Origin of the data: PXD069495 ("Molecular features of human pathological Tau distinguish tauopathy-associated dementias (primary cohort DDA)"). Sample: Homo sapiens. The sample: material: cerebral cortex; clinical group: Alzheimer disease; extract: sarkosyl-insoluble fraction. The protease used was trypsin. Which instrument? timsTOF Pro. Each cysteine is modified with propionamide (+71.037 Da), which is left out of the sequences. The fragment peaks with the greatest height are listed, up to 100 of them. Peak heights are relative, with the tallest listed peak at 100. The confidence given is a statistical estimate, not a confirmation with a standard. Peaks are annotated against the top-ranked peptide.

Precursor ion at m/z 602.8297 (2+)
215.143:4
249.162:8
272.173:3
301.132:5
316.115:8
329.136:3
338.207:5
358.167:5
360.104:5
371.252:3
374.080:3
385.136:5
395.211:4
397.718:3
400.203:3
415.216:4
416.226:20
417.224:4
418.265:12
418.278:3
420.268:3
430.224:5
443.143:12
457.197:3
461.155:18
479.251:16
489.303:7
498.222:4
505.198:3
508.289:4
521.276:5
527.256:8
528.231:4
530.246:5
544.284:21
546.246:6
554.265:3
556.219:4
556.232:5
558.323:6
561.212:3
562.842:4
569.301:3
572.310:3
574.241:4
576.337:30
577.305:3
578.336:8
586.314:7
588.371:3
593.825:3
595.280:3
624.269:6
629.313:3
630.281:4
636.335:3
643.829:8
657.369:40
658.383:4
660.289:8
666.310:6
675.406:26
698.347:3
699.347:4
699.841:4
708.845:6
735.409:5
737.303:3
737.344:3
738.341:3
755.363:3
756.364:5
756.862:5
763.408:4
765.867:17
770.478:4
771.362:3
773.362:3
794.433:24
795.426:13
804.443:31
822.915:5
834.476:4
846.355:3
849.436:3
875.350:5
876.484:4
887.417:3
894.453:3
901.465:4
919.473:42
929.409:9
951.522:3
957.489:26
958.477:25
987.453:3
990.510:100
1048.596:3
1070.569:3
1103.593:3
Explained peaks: [(215.143, "b2"), (316.115, "internal ADE"), (338.207, "y7^2+"), (418.265, "y4"), (489.303, "y5"), (530.246, "b5"), (558.323, "y6-18"), (576.337, "y6"), (593.825, "precursor-18^2+"), (629.313, "b6"), (658.383, "y7-17"), (675.406, "y7"), (804.443, "y8"), (901.465, "y9-18"), (919.473, "y9"), (990.510, "y10"), (1103.593, "y11")]
Best match: TLADEVSASLAK
Certainty: near certain, 99%
Mods: none | Formula: C51H89N13O20 | Calculated monoisotopic mass: 1203.6347 Da | Error: +8.4 ppm | Intensity explained: 36% | Cleavages seen: 8 of 11 | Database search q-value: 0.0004 | Protein match: Microtubule-associated protein tau (MAPT, P10636) | Taxon: Homo sapiens | Measured neutral mass: 1203.645 Da | Cleavage: one end was not made by the enzyme